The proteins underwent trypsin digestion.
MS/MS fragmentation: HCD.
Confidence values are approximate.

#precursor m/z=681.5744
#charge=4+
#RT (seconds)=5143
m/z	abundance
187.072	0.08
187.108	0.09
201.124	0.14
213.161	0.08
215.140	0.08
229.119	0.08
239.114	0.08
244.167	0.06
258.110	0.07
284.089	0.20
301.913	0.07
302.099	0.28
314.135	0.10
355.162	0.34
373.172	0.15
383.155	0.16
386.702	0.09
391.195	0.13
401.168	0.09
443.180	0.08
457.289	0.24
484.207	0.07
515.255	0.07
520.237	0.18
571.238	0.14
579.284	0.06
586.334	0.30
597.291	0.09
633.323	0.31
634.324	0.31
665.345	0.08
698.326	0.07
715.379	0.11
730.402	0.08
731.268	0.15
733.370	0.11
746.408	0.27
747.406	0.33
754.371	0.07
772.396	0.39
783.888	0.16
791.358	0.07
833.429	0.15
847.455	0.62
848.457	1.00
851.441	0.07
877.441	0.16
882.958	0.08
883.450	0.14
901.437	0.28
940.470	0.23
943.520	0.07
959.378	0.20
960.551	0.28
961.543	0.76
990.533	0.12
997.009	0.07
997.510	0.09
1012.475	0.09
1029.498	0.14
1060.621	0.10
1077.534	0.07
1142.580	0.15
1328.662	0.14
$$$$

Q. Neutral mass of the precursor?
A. Evaluating 4 × (m/z − 1.00728) gives 2722.268 Da.

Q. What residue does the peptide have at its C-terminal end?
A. Lysine (K).

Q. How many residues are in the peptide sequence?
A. It contains 23 residues.

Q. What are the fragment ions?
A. 244.167 y2 +PK; 457.289 y4 +GR; 586.334 y5 +E; 715.379 y6 +E; 772.396 y7 +G; 386.702 y7 2+; 901.437 y8 +E; 1029.498 y9 +Q; 515.255 y9 2+; 1142.580 y10 +I; 1328.662 y11 +W; 733.370 y12 2+ +H; 783.888 y13 2+ +T; 833.429 y14 2+ +V; 882.958 y15 2+ +V; 940.470 y16 2+ +D; 997.009 y17 2+ +L; 314.135 b3 +SPE; 443.180 b4 +E; 571.238 b5 +Q; 731.268 b6 +C[Carbamidomethyl]; 959.378 b8 +LD; 698.326 b12 2+; 791.358 b13 2+ +W; 1012.475 y9-NH3; 484.207 int PEEQ; 997.510 y17 2+ isotope

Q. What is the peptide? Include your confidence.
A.
  SPEEQC[Carbamidomethyl]LDVVTHWIQEGEEGRPK (near certain)
Likely interfering peptide: EGDVLTLLESER (2+, m/z 680.85): 187.072 b2; 302.099 b3; 391.195 y3; 401.168 b4; 520.237 y4; 633.323 y5; 746.408 y6; 847.455 y7